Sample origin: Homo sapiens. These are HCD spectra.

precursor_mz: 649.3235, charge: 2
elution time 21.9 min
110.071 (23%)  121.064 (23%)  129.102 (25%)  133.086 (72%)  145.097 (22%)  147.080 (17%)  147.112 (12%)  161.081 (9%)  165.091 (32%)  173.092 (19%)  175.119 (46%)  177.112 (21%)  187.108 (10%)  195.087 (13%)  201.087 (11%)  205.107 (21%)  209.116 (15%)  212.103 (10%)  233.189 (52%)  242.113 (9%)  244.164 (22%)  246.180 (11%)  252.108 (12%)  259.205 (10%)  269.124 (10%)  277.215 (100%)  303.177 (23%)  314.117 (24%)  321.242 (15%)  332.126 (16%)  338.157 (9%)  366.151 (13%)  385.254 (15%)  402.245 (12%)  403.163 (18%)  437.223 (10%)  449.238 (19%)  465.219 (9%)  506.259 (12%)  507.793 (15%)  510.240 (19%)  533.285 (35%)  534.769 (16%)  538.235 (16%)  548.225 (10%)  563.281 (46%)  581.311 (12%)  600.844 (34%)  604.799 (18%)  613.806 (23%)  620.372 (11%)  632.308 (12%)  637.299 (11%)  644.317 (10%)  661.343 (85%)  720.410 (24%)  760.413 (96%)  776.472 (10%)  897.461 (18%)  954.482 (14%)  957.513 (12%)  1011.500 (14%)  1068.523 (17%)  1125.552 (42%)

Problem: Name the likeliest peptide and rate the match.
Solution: ATGGGGHVQMVQR
Assignment confidence: 99%
Other possibilities: none close

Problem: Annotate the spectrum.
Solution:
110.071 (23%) [imm H]  121.064 (23%) [?]  129.102 (25%) [?]  133.086 (72%) [?]  145.097 (22%) [a2]  147.080 (17%) [?]  147.112 (12%) [?]  161.081 (9%) [?]  165.091 (32%) [?]  173.092 (19%) [b2]  175.119 (46%) [y1]  177.112 (21%) [?]  187.108 (10%) [?]  195.087 (13%) [internal-GH]  201.087 (11%) [?]  205.107 (21%) [?]  209.116 (15%) [?]  212.103 (10%) [b3-H2O]  233.189 (52%) [?]  242.113 (9%) [?]  244.164 (22%) [?]  246.180 (11%) [?]  252.108 (12%) [internal-GGH]  259.205 (10%) [?]  269.124 (10%) [b4-H2O]  277.215 (100%) [?]  303.177 (23%) [y2]  314.117 (24%) [?]  321.242 (15%) [?]  332.126 (16%) [?]  338.157 (9%) [?]  366.151 (13%) [?]  385.254 (15%) [?]  402.245 (12%) [y3]  403.163 (18%) [?]  437.223 (10%) [?]  449.238 (19%) [y7^2+]  465.219 (9%) [?]  506.259 (12%) [y9^2+]  507.793 (15%) [?]  510.240 (19%) [a7]  533.285 (35%) [y4]  534.769 (16%) [y10^2+]  538.235 (16%) [b7]  548.225 (10%) [?]  563.281 (46%) [y11^2+]  581.311 (12%) [?]  600.844 (34%) [?]  604.799 (18%) [y12-H2O^2+]  613.806 (23%) [y12^2+]  620.372 (11%) [?]  632.308 (12%) [?]  637.299 (11%) [b8]  644.317 (10%) [y5-NH3]  661.343 (85%) [y5]  720.410 (24%) [?]  760.413 (96%) [y6]  776.472 (10%) [?]  897.461 (18%) [y7]  954.482 (14%) [y8]  957.513 (12%) [?]  1011.500 (14%) [y9]  1068.523 (17%) [y10]  1125.552 (42%) [y11]

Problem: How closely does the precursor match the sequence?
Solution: The error is -2.5 ppm relative to the theoretical m/z of 649.3251.

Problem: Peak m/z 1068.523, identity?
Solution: m/z: 1068.523 | Ion: y10 | Description: the last 10 residues (GGGHVQMVQR), charge 1+

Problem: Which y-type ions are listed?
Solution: y1, y2, y3, y4, y5, y6, y7, y8, y9, y10, y11 and y12.

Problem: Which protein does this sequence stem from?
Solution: Polyunsaturated fatty acid 5-lipoxygenase (ALOX5, P09917), residues 427 to 439.